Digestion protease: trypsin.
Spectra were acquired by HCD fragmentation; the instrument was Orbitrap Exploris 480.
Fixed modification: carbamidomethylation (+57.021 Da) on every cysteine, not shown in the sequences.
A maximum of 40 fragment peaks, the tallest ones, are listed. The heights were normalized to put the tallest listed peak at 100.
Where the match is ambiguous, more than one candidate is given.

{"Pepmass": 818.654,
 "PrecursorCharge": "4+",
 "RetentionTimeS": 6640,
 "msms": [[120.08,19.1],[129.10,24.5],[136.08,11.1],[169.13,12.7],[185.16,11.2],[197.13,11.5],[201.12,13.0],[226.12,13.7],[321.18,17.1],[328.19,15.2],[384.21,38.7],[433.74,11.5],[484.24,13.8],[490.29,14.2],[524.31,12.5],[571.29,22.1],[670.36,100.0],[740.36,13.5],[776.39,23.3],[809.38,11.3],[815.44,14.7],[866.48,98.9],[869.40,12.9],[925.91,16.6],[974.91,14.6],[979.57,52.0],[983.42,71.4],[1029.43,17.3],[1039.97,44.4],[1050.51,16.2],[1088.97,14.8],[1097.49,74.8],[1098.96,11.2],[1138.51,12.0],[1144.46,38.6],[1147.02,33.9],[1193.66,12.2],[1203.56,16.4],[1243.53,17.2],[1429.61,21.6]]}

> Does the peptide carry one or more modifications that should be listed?
Yes, this peptide has deamidation on N13 and deamidation on N20.

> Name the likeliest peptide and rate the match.
TPLMQVPVLVDLN(+0.98)GNHLWVN(+0.98)CEQQYSSK - 95%

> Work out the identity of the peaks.
321.18: y3
484.24: y4
740.36: y6
869.40: y7
1029.43: y8
1144.46: y9
1243.53: y10
1429.61: y11
925.91: y15++
983.42: y16++
1039.97: y17++
1097.49: y18++
1147.02: y19++
1203.56: y20++
571.29: b5
670.36: b6
866.48: b8
979.57: b9
1193.66: b11
129.10: y1-H2O
974.91: y16-NH3++
1088.97: y18-NH3++
1138.51: y19-NH3++
169.13: internal VP-CO
197.13: internal VP
328.19: internal LVD
524.31: internal PVLVD
136.08: imm. Y

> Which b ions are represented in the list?
b5, b6, b8, b9 and b11.

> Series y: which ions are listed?
y3, y4, y6, y7, y8, y9, y10, y11, y15, y16, y17, y18, y19 and y20.

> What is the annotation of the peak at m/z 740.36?
At m/z 740.36: y6, corresponding to the last 6 residues (QQYSSK), charge 1+.